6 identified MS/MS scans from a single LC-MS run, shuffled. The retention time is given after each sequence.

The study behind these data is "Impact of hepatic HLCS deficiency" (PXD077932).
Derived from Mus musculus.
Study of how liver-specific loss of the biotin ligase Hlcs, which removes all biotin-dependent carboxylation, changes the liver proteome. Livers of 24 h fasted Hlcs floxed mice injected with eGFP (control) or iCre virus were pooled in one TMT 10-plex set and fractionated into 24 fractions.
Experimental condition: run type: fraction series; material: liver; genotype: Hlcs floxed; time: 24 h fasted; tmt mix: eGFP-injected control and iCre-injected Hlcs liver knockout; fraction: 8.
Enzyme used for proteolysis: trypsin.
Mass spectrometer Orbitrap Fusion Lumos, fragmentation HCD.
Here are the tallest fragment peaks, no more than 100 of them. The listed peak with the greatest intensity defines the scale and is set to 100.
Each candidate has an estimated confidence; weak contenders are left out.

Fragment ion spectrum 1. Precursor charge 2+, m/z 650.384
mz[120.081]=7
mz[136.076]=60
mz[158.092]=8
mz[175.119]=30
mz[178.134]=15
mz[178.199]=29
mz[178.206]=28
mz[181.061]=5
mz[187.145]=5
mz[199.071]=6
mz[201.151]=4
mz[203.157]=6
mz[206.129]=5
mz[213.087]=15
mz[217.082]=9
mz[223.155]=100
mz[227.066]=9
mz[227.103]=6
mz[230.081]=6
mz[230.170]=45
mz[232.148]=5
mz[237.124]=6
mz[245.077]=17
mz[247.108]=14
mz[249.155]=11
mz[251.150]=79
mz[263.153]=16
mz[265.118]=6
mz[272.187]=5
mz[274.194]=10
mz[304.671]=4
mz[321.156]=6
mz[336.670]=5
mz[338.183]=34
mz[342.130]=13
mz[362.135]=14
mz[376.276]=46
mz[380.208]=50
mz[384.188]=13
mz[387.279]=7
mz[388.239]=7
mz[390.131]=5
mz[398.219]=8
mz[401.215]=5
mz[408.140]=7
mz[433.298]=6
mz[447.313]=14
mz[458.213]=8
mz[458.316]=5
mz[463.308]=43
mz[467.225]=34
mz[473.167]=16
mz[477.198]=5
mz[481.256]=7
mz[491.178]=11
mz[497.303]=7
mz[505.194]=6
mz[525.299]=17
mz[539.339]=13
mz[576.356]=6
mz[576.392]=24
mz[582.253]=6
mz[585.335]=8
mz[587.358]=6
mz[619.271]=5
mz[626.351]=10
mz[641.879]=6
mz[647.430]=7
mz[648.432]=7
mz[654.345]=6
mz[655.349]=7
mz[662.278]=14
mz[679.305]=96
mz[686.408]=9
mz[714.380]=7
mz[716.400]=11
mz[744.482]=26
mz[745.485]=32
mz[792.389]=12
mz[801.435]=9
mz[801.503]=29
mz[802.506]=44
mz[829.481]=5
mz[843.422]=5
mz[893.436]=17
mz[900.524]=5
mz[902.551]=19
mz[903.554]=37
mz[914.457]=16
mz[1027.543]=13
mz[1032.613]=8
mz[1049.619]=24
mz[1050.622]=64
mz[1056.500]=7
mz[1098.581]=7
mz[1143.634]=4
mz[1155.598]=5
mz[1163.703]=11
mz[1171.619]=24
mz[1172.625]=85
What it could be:
1. HLFTGPALSK(+229.16): 0.99
Peak labels:
  120.081 F immonium
  223.155 a2
  230.170 cleaved tag
  251.150 b2
  376.276 y1
  380.208 b3-H2O
  398.219 b3
  463.308 y2
  481.256 b4-H2O
  576.392 y3
  647.430 y4
  744.482 y5
  801.503 y6
  902.551 y7
  1049.619 y8
RT: 45.8 min

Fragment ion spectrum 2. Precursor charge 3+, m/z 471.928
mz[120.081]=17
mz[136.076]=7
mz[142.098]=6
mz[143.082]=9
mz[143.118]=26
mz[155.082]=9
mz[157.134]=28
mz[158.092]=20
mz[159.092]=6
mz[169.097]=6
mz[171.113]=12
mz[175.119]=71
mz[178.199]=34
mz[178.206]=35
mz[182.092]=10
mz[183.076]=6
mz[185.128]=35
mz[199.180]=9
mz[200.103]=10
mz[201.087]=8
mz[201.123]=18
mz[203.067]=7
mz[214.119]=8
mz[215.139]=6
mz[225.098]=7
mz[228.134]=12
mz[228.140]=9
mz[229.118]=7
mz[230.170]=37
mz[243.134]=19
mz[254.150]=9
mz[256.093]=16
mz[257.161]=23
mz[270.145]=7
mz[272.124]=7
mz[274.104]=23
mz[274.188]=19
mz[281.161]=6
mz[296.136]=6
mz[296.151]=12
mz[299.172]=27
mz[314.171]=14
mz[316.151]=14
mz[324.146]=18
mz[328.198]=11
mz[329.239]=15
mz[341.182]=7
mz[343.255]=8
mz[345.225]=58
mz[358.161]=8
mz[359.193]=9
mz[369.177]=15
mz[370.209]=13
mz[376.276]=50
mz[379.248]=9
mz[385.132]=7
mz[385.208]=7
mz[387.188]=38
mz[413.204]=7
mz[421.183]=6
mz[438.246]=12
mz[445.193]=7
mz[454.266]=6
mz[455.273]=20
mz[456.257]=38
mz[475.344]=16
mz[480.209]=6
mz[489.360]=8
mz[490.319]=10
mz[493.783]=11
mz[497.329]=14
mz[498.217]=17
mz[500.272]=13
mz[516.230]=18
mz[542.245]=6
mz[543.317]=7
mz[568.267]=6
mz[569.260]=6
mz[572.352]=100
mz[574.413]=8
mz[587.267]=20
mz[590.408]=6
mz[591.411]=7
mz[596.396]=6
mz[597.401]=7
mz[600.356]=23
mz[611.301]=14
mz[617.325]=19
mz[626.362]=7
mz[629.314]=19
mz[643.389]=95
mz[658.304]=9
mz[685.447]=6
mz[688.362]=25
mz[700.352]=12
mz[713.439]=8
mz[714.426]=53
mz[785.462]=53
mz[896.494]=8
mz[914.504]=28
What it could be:
1. LASDIEAAAVQAVR: 0.99
Peak labels:
  143.082 internal AA
  143.118 internal AV-CO
  157.134 a2
  158.092 y1-NH3
  171.113 internal AV
  175.119 y1
  183.076 internal EA-H2O
  185.128 b2
  200.103 internal QA
  201.087 internal EA
  201.123 internal DI-CO
  203.067 internal SD
  214.119 internal AAA
  215.139 internal IE-CO
  228.134 internal VQ
  229.118 internal DI
  243.134 internal IE
  254.150 b3-H2O
  256.093 internal ASD-H2O
  257.161 y2-NH3
  272.124 internal EAA
  274.104 internal ASD
  274.188 y2
  299.172 internal AVQ
  314.171 internal IEA
  316.151 internal SDI
  328.198 y3-NH3
  345.225 y3
  358.161 internal DIE
  359.193 a4
  369.177 b4-H2O
  370.209 internal AAVQ
  385.208 internal IEAA
  387.188 b4
  445.193 internal SDIE
  455.273 y4-H2O
  456.257 y4-NH3
  500.272 b5
  572.352 y5
  611.301 b6-H2O
  626.362 y6-NH3
  629.314 b6
  643.389 y6
  700.352 b7
  714.426 y7
  785.462 y8
  896.494 y9-H2O
  914.504 y9
RT: 56.1 min

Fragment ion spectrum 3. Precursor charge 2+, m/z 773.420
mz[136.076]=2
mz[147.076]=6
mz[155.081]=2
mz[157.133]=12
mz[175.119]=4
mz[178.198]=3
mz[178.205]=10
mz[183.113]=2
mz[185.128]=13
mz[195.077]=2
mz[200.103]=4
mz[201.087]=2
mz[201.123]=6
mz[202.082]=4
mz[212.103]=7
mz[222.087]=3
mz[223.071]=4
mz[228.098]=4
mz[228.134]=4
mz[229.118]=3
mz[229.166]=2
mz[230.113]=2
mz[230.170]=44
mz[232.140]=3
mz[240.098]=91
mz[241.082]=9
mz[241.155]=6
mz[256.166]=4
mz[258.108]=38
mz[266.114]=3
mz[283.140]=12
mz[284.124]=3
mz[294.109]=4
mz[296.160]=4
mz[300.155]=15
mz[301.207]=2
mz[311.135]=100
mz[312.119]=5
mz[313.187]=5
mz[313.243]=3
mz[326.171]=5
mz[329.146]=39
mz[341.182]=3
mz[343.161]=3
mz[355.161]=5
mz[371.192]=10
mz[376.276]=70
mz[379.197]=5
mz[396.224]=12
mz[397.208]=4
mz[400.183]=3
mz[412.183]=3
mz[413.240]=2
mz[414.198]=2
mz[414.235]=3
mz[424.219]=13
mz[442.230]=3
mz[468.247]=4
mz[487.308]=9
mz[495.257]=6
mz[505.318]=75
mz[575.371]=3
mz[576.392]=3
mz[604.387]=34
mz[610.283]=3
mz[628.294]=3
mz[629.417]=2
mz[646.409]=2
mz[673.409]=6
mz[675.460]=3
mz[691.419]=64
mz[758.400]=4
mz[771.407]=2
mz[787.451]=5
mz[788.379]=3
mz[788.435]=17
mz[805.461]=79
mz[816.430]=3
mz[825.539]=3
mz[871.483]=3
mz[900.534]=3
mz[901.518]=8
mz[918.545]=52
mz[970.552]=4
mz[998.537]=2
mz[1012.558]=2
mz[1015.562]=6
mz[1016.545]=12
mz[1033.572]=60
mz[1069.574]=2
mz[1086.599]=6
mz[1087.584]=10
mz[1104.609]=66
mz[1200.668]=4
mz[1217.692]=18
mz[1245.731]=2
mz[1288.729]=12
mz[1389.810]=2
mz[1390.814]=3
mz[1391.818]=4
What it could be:
1. EQALADLNSVEK(+229.16): 0.99
Peak labels:
  157.133 internal AL-CO
  185.128 internal AL
  200.103 internal QA
  201.123 internal DL-CO
  202.082 internal NS
  228.134 internal LN
  229.118 internal DL
  230.113 a2
  230.170 cleaved tag
  240.098 b2-H2O
  241.082 b2-NH3
  256.166 internal ALA
  258.108 b2
  300.155 internal LAD
  311.135 b3-H2O
  312.119 b3-NH3
  313.187 internal QAL
  329.146 b3
  343.161 internal DLN
  371.192 internal ALAD
  376.276 y1
  413.240 internal LADL
  414.198 internal ADLN
  414.235 a4
  424.219 b4-H2O
  442.230 b4
  487.308 y2-H2O
  495.257 b5-H2O
  505.318 y2
  604.387 y3
  610.283 b6-H2O
  628.294 b6
  673.409 y4-H2O
  691.419 y4
  787.451 y5-H2O
  788.435 y5-NH3
  805.461 y5
  900.534 y6-H2O
  901.518 y6-NH3
  918.545 y6
  1015.562 y7-H2O
  1016.545 y7-NH3
  1033.572 y7
  1086.599 y8-H2O
  1087.584 y8-NH3
  1104.609 y8
  1200.668 y9-NH3
  1217.692 y9
  1288.729 y10
RT: 51.6 min

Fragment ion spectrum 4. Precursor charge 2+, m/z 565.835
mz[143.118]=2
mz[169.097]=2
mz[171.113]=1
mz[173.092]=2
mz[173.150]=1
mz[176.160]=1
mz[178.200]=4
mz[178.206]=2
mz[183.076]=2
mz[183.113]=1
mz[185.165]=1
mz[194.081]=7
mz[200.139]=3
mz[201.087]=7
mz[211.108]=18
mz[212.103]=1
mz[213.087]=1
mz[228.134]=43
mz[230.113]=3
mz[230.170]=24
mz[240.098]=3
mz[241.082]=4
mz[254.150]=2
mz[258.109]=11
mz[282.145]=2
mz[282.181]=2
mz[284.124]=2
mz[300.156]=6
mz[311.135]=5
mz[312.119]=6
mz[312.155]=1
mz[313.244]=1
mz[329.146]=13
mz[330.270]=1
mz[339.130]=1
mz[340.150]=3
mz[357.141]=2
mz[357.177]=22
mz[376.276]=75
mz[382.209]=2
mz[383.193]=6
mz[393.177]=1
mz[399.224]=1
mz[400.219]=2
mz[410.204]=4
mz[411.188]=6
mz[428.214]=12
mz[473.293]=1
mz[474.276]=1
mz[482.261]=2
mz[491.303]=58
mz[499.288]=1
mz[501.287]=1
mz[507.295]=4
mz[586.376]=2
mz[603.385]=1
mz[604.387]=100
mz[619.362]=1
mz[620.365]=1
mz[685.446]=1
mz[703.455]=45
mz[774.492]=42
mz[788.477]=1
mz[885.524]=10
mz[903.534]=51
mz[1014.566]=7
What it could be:
1. VQEAVLDK(+229.16): 0.99
Peak labels:
  143.118 internal AV-CO
  171.113 internal AV
  173.092 internal EA-CO
  183.076 internal EA-H2O
  200.139 a2
  201.087 internal EA
  211.108 b2-NH3
  228.134 b2
  230.113 internal QE-CO
  230.170 cleaved tag
  240.098 internal QE-H2O
  258.109 internal QE
  282.145 internal EAV-H2O
  300.156 internal EAV
  311.135 internal QEA-H2O
  329.146 internal QEA
  340.150 b3-NH3
  357.177 b3
  376.276 y1
  399.224 internal AVLD
  400.219 a4
  410.204 b4-H2O
  411.188 b4-NH3
  428.214 b4
  473.293 y2-H2O
  474.276 y2-NH3
  491.303 y2
  507.295 y7-H2O^2
  586.376 y3-H2O
  604.387 y3
  685.446 y4-H2O
  703.455 y4
  774.492 y5
  885.524 y6-H2O
  903.534 y6
  1014.566 y7-NH3
RT: 34.8 min

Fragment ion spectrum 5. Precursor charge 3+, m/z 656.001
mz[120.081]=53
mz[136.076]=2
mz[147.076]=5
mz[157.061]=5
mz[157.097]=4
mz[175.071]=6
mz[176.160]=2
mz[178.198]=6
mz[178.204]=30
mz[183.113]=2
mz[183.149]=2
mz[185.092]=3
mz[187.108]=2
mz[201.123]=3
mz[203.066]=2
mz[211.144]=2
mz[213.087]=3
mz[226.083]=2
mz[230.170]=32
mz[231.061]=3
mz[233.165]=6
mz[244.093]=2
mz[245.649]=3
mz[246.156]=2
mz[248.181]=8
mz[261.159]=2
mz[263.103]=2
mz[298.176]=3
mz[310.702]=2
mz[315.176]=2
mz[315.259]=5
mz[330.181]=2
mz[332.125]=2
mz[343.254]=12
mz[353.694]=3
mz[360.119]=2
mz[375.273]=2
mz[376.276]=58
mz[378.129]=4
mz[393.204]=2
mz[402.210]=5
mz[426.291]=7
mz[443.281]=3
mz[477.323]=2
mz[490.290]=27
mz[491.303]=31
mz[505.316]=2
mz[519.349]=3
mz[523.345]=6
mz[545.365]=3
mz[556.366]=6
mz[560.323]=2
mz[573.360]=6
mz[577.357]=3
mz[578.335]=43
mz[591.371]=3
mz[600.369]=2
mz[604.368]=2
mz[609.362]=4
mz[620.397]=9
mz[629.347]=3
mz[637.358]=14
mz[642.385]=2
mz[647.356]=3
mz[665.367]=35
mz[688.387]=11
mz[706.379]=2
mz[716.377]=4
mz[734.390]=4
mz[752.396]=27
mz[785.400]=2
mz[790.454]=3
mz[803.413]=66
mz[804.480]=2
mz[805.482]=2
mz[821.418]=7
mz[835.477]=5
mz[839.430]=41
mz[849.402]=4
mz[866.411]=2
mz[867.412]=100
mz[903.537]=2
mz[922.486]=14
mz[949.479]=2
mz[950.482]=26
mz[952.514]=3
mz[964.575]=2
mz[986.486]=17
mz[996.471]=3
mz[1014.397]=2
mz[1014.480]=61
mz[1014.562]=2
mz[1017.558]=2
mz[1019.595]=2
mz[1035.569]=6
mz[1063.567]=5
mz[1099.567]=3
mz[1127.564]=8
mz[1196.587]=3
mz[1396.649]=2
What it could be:
1. (+229.16)-LM(+15.99)FN(+0.98)DFLSSSSDK(+229.16): 0.90
Peak labels:
  120.081 F immonium
  147.076 internal SS-CO
  157.061 internal SS-H2O
  175.071 internal SS
  183.113 internal LS-H2O
  201.123 internal LS
  203.066 internal SD
  230.170 cleaved tag
  231.061 internal N(+0.98)D
  233.165 internal FL-CO
  246.156 y2^2
  261.159 internal FL
  263.103 internal FN(+0.98)
  315.259 a1
  343.254 b1
  376.276 y1
  378.129 internal FN(+0.98)D
  426.291 b2-CH4SO
  490.290 b2
  491.303 y2
  560.323 y3-H2O
  573.360 b3-CH4SO
  578.335 y3
  609.362 a3
  637.358 b3
  647.356 y4-H2O
  665.367 y4
  688.387 b4-CH4SO
  734.390 y5-H2O
  803.413 b5-CH4SO
  821.418 y6-H2O
  839.430 y6
  849.402 b5-H2O
  867.412 b5
  950.482 b6-CH4SO
  952.514 y7
  986.486 a6
  996.471 b6-H2O
  1014.480 b6
  1063.567 b7-CH4SO
  1099.567 a7
  1127.564 b7
  1196.587 b8-H2O
RT: 66.7 min

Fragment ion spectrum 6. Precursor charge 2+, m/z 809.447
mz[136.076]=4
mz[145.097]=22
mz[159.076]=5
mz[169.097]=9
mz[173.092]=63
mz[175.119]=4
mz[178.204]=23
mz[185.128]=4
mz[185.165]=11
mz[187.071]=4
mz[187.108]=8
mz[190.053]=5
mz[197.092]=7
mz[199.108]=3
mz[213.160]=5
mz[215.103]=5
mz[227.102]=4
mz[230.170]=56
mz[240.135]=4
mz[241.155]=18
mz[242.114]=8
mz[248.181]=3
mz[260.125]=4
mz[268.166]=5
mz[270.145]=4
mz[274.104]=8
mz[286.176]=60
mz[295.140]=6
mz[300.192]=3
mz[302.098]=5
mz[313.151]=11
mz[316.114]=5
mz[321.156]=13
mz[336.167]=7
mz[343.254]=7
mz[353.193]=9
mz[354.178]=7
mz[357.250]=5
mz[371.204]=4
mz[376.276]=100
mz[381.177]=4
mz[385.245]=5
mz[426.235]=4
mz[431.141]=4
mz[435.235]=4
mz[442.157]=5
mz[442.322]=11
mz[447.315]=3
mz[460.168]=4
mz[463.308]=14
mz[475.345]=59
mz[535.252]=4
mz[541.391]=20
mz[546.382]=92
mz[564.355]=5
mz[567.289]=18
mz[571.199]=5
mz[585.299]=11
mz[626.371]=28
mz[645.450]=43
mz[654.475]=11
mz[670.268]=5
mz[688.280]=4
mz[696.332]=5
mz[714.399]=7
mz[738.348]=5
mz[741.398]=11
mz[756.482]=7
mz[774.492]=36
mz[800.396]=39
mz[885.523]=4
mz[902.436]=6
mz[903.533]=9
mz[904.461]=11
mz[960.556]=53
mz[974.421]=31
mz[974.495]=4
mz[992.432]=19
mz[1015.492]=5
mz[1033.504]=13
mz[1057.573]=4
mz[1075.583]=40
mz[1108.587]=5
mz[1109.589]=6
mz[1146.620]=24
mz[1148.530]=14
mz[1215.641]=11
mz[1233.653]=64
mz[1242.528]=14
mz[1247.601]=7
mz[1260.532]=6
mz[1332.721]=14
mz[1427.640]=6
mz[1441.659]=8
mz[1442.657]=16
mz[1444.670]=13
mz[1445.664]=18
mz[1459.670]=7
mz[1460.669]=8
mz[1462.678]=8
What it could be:
1. TALVSADGEEVAVK(+229.16): 0.99
Peak labels:
  145.097 a2
  159.076 internal SA
  169.097 internal VS-H2O
  173.092 b2
  185.128 internal AL
  185.165 internal LV-CO
  187.071 internal AD
  187.108 internal VS
  213.160 internal LV
  230.170 cleaved tag
  268.166 b3-H2O
  274.104 internal SAD
  286.176 b3
  300.192 internal LVS
  302.098 internal DGE
  316.114 internal GEE
  357.250 a4
  376.276 y1
  385.245 b4
  431.141 internal DGEE
  475.345 y2
  546.382 y3
  645.450 y4
  714.399 y12-H2O^2
  756.482 y5-H2O
  774.492 y5
  885.523 y6-H2O
  903.533 y6
  960.556 y7
  1057.573 y8-H2O
  1075.583 y8
  1146.620 y9
  1215.641 y10-H2O
  1233.653 y10
  1332.721 y11
RT: 48.0 min